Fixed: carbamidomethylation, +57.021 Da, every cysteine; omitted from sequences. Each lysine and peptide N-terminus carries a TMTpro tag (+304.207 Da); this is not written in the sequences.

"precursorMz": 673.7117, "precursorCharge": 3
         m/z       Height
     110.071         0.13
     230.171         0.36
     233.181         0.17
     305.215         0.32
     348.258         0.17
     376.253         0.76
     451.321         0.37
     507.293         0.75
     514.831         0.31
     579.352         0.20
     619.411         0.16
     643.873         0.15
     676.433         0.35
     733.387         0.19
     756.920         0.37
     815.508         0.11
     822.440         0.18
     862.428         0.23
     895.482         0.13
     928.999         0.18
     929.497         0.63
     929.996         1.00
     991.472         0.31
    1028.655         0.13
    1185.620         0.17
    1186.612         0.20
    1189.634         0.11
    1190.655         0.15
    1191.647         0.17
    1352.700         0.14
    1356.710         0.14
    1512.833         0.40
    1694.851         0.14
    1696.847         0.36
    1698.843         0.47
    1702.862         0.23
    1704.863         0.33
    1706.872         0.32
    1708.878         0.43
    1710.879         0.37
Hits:
* AMPEEEPVRGPAK (confidence 99%)
Modifications: only the fixed ones
Calculated mass: 2018.1116 Da
Mass error: +0.8 ppm
Intensity explained: 46%
Bond coverage: 8 of 12
Taxon: Homo sapiens
Measured neutral mass: 2018.113 Da
Residues whose order the peaks leave open: P3-E4, P7-R9, P11-A12
Fragment annotation: 451.321: y1, 619.411: y3, 676.433: y4, 1028.655: y7, 514.831: y7(2+), 579.352: y8(2+), 643.873: y9(2+), 1512.833: y11, 756.920: y11(2+), 822.440: y12(2+), 376.253: b1, 507.293: b2, 733.387: b4, 862.428: b5, 991.472: b6, 815.508: y5-NH3, 348.258: a1, 305.215: whole tag

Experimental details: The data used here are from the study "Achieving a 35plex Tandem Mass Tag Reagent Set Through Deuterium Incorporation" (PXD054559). The sample comes from Homo sapiens. Conditions of this sample: material: cells. Digestion was done with trypsin. Fragmentation by HCD.